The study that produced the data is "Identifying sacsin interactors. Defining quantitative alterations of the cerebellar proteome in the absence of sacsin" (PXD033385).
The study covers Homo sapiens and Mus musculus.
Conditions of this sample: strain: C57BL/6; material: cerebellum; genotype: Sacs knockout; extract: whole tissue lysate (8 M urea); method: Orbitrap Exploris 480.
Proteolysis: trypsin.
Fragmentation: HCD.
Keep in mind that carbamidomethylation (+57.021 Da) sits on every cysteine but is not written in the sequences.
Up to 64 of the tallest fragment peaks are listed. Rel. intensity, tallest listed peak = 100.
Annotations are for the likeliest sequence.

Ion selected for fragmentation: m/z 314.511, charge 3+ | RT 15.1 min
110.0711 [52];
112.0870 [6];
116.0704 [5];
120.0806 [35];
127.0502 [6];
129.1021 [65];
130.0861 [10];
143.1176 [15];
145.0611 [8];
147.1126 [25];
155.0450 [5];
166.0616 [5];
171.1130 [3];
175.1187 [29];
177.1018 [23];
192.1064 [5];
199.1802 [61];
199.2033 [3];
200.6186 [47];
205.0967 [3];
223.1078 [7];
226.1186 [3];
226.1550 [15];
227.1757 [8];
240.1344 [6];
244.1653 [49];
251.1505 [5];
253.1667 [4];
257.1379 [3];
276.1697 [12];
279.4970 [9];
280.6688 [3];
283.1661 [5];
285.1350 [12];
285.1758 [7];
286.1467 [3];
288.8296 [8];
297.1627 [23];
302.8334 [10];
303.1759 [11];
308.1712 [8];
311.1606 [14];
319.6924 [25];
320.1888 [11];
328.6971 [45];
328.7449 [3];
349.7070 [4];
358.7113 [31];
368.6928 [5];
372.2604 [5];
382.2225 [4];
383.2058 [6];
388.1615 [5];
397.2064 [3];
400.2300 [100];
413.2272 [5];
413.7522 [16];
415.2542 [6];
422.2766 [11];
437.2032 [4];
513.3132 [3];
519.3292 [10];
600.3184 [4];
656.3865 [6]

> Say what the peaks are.
y1-H2O	129.1021
immonium H	110.0711
y2	244.1653
y5 2+	328.6971
immonium F	120.0806
y1	147.1126
y7 2+	413.7522
y2-H2O	226.1550
y7 3+	276.1697
y1-NH3	130.0861
y4	519.3292
a2	145.0611
GIH internal	308.1712
y5	656.3865
HFK internal	413.2272
y3	372.2604
b2-H2O	155.0450

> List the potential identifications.
DGIHFKPK
Est. probability: 0.99